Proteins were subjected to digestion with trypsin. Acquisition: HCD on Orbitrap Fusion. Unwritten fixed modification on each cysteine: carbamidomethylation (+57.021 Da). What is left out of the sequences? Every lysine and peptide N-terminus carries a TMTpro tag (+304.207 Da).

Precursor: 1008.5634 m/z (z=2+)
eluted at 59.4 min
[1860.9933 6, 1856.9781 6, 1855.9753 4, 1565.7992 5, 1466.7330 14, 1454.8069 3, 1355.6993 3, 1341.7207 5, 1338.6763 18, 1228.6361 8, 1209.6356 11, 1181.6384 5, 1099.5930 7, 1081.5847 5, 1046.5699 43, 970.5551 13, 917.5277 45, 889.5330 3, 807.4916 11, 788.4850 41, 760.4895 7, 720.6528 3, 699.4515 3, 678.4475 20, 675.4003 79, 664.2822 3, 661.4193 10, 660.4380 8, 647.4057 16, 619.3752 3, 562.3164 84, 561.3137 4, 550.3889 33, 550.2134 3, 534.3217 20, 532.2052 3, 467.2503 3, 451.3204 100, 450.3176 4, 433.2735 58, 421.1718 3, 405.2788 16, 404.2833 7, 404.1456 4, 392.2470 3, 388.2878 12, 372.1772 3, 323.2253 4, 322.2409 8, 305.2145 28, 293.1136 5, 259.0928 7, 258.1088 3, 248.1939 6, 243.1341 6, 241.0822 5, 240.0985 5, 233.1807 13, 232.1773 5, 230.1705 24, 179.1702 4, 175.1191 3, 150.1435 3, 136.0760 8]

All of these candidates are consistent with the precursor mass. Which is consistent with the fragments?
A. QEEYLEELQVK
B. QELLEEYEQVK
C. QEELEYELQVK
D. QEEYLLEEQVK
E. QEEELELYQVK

QELLEEYEQVK (B).

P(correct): 99%
Fragment matches:
136.0760 → imm. Y
240.0985 → int EQ-H2O
241.0822 → int EE-H2O
243.1341 → int EL
258.1088 → int EQ
259.0928 → int EE
293.1136 → int EY
305.2145 → cleaved tag
372.1772 → int LEE
405.2788 → a1
421.1718 → int YEQ
433.2735 → b1
451.3204 → y1
534.3217 → a2
550.2134 → int EYEQ
550.3889 → y2
562.3164 → b2
647.4057 → a3
660.4380 → y3-H2O
661.4193 → y3-NH3
675.4003 → b3
678.4475 → y3
760.4895 → a4
788.4850 → b4
807.4916 → y4
889.5330 → a5
917.5277 → b5
970.5551 → y5
1046.5699 → b6
1081.5847 → y6-H2O
1099.5930 → y6
1181.6384 → a7
1209.6356 → b7
1228.6361 → y7
1338.6763 → b8
1341.7207 → y8
1454.8069 → y9
1466.7330 → b9
1565.7992 → b10